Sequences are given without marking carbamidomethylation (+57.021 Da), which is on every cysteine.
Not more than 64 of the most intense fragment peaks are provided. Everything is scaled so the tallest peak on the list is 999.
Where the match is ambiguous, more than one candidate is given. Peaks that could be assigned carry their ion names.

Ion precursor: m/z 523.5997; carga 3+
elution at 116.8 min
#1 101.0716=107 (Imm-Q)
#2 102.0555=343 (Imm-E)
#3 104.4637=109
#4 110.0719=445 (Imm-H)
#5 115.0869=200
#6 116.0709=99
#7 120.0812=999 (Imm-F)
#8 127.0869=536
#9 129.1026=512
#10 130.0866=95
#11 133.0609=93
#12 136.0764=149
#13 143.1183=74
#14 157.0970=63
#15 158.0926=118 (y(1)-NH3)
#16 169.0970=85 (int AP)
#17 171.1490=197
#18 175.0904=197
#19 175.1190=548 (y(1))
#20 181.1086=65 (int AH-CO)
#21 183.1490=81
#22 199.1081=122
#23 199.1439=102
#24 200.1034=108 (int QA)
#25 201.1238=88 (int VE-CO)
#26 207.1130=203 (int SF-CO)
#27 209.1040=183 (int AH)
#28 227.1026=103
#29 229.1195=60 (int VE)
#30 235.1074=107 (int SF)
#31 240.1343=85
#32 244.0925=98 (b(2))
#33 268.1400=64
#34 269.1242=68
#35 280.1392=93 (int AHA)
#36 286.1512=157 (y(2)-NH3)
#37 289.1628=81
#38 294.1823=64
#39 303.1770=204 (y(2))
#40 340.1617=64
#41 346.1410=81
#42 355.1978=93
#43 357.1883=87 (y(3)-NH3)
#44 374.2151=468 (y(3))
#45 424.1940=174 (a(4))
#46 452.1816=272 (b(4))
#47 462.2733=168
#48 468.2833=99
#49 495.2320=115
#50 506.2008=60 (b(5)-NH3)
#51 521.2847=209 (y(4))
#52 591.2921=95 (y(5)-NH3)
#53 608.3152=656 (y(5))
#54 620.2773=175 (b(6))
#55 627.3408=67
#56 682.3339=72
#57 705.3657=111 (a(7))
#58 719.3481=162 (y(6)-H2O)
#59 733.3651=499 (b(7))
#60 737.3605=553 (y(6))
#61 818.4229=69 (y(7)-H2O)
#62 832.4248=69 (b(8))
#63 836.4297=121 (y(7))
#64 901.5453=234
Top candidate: DQAHAPIVESFAQR - 0.99
Molecular formula: C68H105N21O22 | Bonds covered: 10 of 13 | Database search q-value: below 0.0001 | Protein match: oxoglutarate dehydrogenase (succinyl-transferring) (sucA, A0ABR4RIU2) | Position in protein: 60-73 | Species: Bordetella bronchiseptica | Neutral mass: 1567.777 Da | Residues the ladder does not order: D1-Q2, A3-H4, A5-P6

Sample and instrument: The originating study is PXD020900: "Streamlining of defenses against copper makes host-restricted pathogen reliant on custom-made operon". The sample under study is from Bordetella bronchiseptica. Sample details: material: cells; medium: Stainer-Scholte medium. Peptides were produced with trypsin as the protease. Acquired on Q Exactive.